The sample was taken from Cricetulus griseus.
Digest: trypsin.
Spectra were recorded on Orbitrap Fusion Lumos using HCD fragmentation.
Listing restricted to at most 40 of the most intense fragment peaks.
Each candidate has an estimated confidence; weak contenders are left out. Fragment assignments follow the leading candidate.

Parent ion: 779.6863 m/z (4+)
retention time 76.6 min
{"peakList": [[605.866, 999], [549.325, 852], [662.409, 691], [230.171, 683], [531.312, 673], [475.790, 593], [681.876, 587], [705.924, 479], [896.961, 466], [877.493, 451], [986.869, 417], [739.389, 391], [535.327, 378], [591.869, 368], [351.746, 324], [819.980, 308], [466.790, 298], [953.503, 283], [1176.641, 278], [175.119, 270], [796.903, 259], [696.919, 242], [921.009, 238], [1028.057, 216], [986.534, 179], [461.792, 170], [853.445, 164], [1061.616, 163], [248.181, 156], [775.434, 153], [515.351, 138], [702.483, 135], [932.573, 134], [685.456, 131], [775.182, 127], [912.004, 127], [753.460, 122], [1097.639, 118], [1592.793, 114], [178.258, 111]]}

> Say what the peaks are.
y1+ +R 175.119 | y4+ +AVK[TMT6plex] 702.483 | y4++ 351.746 | y6+ +TE 932.573 | y6++ 466.790 | y7+ +E 1061.616 | y7++ 531.312 | y8+ +D 1176.641 | y10++ +SV 681.876 | y11++ +D 739.389 | y12+ +D 1592.793 | y12++ 796.903 | y13++ +L 853.445 | y14++ +S 896.961 | y15++ +L 953.503 | b4++ 475.790 | b5+ +F 1097.639 | b5++ 549.325 | b6++ +L 605.866 | b7++ +L 662.409 | b8++ +S 705.924 | b10++ +LD 819.980 | b11++ +D 877.493 | b12++ +S 921.009 | b14++ +VD 1028.057 | y2-NH3+ 515.351 | y4-NH3+ 685.456 | b8-H2O++ 696.919 | b9-H2O++ 753.460 | b12-H2O++ 912.004 | precursor-H2O++++ 775.182 | precursor-NH3++++ 775.434 | cleaved tag 230.171

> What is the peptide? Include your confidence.
[TMT6plex]-SFK[TMT6plex]EFLLSLDDSVDETEAVK[TMT6plex]R - 99%

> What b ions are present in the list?
b4, b5, b6, b7, b8, b10, b11, b12 and b14.

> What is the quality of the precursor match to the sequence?
The calculated m/z equals 779.6837; accordingly, the error equals +3.3 ppm.

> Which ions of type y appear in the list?
y1, y4, y6, y7, y8, y10, y11, y12, y13, y14 and y15.